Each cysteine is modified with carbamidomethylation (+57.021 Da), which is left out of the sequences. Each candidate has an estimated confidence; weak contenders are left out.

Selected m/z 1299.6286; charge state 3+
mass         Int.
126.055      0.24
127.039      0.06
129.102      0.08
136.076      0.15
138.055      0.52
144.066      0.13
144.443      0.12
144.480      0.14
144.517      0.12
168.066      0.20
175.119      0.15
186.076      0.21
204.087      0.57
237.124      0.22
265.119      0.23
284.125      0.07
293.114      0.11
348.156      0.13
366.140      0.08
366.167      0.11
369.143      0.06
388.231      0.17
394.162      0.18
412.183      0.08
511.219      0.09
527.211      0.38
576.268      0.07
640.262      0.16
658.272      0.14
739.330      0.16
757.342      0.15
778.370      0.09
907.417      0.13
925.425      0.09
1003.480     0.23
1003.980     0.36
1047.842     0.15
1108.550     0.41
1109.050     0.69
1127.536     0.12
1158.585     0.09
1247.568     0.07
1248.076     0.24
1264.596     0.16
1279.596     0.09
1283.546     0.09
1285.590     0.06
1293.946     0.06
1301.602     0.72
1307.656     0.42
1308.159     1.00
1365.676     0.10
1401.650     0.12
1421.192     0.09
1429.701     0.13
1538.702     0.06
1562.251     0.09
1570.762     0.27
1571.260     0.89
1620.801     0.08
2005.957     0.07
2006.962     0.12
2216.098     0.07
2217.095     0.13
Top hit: TYTYEVPADQDPTTVPIPVAAEHHHSYVSSTDNVR
How sure: 90%
PTMs: none; Molecular formula: C171H254N46O59; Theoretical neutral mass: 3895.8289 Da; Error: +9.0 ppm; Matched intensity: 65%; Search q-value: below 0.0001
Marked peaks:
mz,ion
136.076,imm(Y)
175.119,y1
237.124,a2
265.119,b2
284.125,internal PAD
348.156,b3-H2O
366.167,b3
388.231,y3
394.162,internal TYE
412.183,internal HHH
511.219,b4-H2O
527.211,internal PADQD
640.262,b5-H2O
658.272,b5
739.330,b6-H2O
757.342,b6
778.370,y7
907.417,b8-H2O
925.425,b8
1003.480,y18 2+
1003.980,y18 2+ isotope
1108.550,y20 2+
1109.050,y20 2+ isotope
1127.536,y10
1247.568,y11-NH3
1264.596,y11
1283.546,b11
1293.946,p-NH3 3+
1307.656,y24 2+
1308.159,y24 2+ isotope
1401.650,y12
1538.702,y13
1562.251,y29-NH3 2+
1570.762,y29 2+
1571.260,y29 2+ isotope
2005.957,y18
2006.962,y18 isotope
2216.098,y20
2217.095,y20 isotope

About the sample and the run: The sample was prepared from Bombyx mori. Recorded for this sample: extract: HILIC glycopeptide enrichment, trypsin in-solution digest. Proteolysis: trypsin. Instrument and fragmentation method: Q Exactive HF, HCD.